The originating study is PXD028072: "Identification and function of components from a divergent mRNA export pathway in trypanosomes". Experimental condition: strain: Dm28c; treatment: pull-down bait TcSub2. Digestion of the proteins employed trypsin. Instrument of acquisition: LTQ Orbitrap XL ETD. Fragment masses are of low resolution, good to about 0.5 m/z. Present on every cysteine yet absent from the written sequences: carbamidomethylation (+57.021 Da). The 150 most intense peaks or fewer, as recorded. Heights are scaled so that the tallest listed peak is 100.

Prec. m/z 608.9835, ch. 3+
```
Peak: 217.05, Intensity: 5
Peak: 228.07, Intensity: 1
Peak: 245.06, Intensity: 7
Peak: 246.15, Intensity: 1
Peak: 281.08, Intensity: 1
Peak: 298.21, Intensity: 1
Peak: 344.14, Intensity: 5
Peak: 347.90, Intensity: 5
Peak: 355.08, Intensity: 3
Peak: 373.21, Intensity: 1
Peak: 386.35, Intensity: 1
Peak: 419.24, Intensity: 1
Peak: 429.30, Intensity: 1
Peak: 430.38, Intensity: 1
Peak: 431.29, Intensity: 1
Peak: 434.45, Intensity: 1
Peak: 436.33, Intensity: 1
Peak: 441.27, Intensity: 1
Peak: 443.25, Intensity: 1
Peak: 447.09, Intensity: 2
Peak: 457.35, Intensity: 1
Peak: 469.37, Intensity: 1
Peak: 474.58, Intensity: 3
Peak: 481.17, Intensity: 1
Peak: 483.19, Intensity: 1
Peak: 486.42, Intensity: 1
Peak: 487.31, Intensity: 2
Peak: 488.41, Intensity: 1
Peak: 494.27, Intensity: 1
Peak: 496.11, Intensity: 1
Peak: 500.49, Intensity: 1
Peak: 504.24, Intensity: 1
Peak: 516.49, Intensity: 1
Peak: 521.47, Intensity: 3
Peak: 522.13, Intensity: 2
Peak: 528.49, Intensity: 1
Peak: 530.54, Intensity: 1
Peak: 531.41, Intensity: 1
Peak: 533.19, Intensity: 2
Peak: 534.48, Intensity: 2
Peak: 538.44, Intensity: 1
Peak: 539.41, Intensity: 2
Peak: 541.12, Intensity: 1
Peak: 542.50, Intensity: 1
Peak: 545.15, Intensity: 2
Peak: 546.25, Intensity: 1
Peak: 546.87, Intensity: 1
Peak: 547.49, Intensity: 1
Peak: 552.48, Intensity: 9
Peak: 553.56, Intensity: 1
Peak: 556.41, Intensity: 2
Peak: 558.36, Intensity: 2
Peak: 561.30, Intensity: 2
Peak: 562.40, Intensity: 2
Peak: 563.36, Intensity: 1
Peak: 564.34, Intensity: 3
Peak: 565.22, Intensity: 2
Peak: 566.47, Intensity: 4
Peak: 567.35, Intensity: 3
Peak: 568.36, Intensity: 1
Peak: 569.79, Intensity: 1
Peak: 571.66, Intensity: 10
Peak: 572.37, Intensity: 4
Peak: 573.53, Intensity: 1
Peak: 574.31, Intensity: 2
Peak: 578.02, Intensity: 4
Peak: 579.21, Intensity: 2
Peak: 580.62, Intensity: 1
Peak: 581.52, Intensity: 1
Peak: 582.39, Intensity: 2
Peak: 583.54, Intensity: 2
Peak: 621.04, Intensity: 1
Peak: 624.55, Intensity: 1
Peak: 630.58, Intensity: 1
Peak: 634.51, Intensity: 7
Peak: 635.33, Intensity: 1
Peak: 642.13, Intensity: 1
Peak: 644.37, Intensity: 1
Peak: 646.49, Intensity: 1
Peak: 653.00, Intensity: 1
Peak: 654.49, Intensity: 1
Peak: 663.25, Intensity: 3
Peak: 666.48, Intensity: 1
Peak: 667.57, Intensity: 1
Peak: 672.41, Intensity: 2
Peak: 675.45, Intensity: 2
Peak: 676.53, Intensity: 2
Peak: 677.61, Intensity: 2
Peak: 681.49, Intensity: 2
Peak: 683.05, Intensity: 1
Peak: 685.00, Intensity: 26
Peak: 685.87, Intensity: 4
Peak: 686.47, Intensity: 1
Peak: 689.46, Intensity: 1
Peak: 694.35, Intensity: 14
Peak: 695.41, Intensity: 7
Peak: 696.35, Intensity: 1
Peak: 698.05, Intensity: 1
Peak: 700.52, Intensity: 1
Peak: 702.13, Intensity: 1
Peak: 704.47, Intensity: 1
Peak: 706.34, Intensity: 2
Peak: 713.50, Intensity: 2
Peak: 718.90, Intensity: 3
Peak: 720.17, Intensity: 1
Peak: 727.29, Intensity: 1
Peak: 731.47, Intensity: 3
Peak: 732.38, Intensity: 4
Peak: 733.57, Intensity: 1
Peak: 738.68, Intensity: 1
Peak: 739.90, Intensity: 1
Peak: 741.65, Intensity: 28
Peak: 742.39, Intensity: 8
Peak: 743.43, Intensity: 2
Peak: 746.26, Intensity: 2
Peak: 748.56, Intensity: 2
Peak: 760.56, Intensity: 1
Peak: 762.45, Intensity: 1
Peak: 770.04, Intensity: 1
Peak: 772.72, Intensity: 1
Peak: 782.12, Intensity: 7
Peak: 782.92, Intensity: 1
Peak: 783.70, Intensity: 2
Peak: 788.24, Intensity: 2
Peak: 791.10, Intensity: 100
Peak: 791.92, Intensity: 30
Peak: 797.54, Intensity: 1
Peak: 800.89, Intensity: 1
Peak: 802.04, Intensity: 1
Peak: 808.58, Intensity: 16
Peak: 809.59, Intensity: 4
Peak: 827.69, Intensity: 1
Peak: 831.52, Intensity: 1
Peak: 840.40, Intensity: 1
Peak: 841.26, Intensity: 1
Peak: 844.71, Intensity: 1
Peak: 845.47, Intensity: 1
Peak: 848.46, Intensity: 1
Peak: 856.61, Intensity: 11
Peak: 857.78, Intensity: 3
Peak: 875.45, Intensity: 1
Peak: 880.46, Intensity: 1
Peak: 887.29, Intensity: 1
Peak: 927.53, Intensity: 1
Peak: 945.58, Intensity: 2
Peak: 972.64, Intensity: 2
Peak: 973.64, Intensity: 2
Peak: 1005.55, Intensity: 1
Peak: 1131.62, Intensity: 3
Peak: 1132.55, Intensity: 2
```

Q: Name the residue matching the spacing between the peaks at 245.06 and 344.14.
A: The spacing comes out at 99.08. That corresponds to valine (V), residue mass 99.07.

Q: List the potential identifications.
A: LMVLTSDKGWPYTWK - confident, 99%

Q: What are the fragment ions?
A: 217.05 (a2) | 245.06 (b2) | 344.14 (b3) | 566.47 (b10(2+)) | 571.66 (y14(3+)) | 634.51 (y10(2+)) | 685.00 (y11(2+)) | 694.35 (y5) | 695.41 (y5 M+1) | 741.65 (y12(2+)) | 742.39 (b7-H2O) | 743.43 (b7-H2O M+1) | 791.10 (y13(2+)) | 856.61 (y14(2+)) | 1131.62 (b10) | 1132.55 (b10 M+1)

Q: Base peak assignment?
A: m/z 791.10 represents y13(2+), namely the last 13 residues (VLTSDKGWPYTWK), charge 2+.

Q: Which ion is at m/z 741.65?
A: The identity of the m/z 741.65 peak is y12(2+): the last 12 residues (LTSDKGWPYTWK), charge 2+.

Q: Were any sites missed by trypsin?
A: Cleavage was missed after K8, for a total of 1.